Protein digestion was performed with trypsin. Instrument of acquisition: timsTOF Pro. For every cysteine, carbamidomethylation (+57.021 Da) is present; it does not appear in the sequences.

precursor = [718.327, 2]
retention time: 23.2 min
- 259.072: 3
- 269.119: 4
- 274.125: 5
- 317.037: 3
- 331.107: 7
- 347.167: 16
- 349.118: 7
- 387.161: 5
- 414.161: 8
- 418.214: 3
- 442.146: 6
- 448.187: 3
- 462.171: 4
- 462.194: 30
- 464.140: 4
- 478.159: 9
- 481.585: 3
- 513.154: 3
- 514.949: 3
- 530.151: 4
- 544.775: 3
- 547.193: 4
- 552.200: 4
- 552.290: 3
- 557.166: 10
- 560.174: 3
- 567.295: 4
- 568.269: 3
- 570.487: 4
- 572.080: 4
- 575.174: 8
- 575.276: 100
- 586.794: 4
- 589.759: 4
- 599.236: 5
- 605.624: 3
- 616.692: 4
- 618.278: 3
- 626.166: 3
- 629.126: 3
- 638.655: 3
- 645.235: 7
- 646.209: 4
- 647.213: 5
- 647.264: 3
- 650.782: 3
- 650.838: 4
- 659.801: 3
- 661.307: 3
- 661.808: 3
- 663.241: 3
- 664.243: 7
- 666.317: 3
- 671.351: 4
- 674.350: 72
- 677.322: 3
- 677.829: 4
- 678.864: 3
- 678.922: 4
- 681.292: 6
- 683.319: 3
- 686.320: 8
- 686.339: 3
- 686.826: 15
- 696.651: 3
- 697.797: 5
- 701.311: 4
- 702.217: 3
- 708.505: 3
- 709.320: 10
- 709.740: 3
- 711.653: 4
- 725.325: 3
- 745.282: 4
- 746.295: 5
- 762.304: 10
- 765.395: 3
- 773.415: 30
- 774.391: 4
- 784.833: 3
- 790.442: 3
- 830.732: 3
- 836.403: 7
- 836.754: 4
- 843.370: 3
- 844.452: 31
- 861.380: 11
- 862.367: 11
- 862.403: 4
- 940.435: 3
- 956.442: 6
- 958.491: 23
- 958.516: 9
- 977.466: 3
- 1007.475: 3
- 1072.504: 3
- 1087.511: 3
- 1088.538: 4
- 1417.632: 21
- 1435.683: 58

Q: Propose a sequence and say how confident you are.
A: GGSM[+15.9949]ENAVVIDGDR
Confidence: 0.99

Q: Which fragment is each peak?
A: 331.11: b4-H2O | 347.17: y3 | 349.12: b4 | 414.16: b5-CH4SO | 462.19: y4 | 478.16: b5 | 575.17: b6-NH3 | 575.28: y5 | 645.24: b7-H2O | 646.21: b7-NH3 | 661.31: y12^2 | 661.81: y12^2 isotope | 663.24: b7 | 674.35: y6 | 709.32: p-H2O^2 | 745.28: b8-NH3 | 762.30: b8 | 773.42: y7 | 843.37: b9-H2O | 844.45: y8 | 861.38: b9 | 956.44: b10-H2O | 958.49: y9

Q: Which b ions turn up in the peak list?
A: b4, b5, b7, b8 and b9.

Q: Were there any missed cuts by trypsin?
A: No missed sites.

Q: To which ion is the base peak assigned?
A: What appears at m/z 575.276 is y5, namely the last 5 residues (IDGDR), charge 1+.